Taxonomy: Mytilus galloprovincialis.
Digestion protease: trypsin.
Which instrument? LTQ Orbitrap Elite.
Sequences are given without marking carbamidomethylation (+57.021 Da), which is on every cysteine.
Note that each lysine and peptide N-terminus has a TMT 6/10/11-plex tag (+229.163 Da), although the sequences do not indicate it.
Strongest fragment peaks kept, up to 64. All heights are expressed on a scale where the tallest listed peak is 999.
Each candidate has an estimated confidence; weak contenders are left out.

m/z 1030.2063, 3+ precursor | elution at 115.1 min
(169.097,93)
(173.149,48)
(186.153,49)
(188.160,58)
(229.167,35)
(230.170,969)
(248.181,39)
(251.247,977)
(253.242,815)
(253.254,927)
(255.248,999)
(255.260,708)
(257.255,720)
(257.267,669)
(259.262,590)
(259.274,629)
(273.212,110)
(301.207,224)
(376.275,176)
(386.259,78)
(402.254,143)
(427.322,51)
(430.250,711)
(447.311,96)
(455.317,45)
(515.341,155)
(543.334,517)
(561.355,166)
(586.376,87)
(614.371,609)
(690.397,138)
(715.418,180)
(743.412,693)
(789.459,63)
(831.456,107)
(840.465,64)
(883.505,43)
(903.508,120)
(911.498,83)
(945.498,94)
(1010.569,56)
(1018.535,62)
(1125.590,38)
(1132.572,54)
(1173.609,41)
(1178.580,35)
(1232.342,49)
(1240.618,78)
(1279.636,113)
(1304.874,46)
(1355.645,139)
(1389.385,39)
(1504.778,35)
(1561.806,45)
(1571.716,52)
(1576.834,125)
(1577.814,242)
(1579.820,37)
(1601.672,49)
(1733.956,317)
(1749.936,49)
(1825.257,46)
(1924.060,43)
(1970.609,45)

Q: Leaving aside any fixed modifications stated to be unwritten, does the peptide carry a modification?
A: No, there is none to report.

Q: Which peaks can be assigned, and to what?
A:
| m/z | ion |
|---|---|
| 376.275 | y1 +K |
| 447.311 | y2 +A |
| 561.355 | y3 +N |
| 690.397 | y4 +E |
| 789.459 | y5 +V |
| 903.508 | y6 +N |
| 1018.535 | y7 +D |
| 1132.572 | y8 +N |
| 1279.636 | y9 +F |
| 1733.956 | y11 +PK |
| 1173.609 | y17^2 |
| 301.207 | b1 +A |
| 430.250 | b2 +E |
| 543.334 | b3 +L |
| 614.371 | b4 +A |
| 743.412 | b5 +E |
| 840.465 | b6 +P |
| 911.498 | b7 +A |
| 1010.569 | b8 +V |
| 1125.590 | b9 +D |
| 1240.618 | b10 +D |
| 1355.645 | b11 +D |
| 273.212 | a1 |
| 402.254 | a2 |
| 515.341 | a3 |
| 586.376 | a4 |
| 715.418 | a5 |
| 883.505 | a7 |
| 831.456 | internal PKFND |
| 945.498 | internal PKFNDN |
| 230.170 | cleaved tag |

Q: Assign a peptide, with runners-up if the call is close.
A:
#1 AELAEPAVDDDPKFNDNVENAK: high, 99%

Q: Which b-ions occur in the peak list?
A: b1, b2, b3, b4, b5, b6, b7, b8, b9, b10 and b11.

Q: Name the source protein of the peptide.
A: Solute carrier family 3 (Neutral and basic amino acid transporter), member 1 (MGAL_10B091771, A0A8B6HKA7), residues 15 to 36.

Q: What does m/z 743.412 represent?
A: The annotation at m/z 743.412 is b5, which stands for the first 5 residues (AELAE), charge 1+.